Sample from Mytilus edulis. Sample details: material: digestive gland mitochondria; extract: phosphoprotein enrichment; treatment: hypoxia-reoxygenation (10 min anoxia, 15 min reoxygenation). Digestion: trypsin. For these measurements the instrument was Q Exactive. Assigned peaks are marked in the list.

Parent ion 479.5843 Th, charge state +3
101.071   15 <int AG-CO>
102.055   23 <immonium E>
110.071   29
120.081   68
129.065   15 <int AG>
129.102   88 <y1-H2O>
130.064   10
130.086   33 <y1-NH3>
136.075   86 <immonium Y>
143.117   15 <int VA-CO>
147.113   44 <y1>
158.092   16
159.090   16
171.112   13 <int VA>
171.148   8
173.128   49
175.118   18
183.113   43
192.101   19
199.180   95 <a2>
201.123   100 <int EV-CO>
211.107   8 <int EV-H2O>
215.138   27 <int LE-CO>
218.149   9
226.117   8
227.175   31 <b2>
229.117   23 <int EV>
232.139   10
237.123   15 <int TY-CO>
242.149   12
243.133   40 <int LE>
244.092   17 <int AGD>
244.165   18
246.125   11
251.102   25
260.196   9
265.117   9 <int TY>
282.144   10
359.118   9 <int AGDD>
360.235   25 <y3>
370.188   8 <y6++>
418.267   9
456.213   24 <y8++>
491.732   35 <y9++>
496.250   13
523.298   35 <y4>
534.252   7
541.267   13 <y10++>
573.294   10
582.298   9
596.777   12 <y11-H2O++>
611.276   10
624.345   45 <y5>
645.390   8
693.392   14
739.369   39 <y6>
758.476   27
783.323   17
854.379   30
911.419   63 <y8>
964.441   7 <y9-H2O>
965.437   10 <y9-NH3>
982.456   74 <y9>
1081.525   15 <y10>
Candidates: {"ILEVAGDDTYGRK": "99%"}
Mods: none
Elemental formula: C62H101N17O22
Monoisotopic mass: 1435.7307 Da
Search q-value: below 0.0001
Protein's organism: Mytilus edulis
Precursor neutral mass: 1435.731 Da
Residues whose order the peaks leave open: G6-D7, G11-R12